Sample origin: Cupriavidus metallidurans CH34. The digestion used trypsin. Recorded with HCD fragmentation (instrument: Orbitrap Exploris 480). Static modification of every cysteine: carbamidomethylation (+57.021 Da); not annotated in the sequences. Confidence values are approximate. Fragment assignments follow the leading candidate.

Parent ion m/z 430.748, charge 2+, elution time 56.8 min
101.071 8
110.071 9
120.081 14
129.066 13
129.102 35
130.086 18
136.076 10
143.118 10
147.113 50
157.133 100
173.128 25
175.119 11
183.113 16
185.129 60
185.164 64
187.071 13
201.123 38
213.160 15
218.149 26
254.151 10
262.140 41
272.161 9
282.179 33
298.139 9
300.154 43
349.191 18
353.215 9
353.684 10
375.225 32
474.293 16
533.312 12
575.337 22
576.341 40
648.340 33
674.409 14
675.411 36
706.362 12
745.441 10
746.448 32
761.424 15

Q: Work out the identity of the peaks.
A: {"129.102": "y1-H2O", "130.086": "y1-NH3", "147.113": "y1", "185.164": "a2", "201.123": "y2-NH3", "213.160": "b2", "218.149": "y2", "300.154": "int. LDA", "349.191": "y3", "533.312": "y5", "648.340": "y6", "761.424": "y7"}

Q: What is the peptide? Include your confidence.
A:
  VLDALMAK (99%)
Probable co-eluting peptide: LAVTVLDK (2+, m/z 429.77): b2 185.129, y2 262.140, y3 375.225, y4 474.293, y5 575.337, y6 674.409, y7 745.441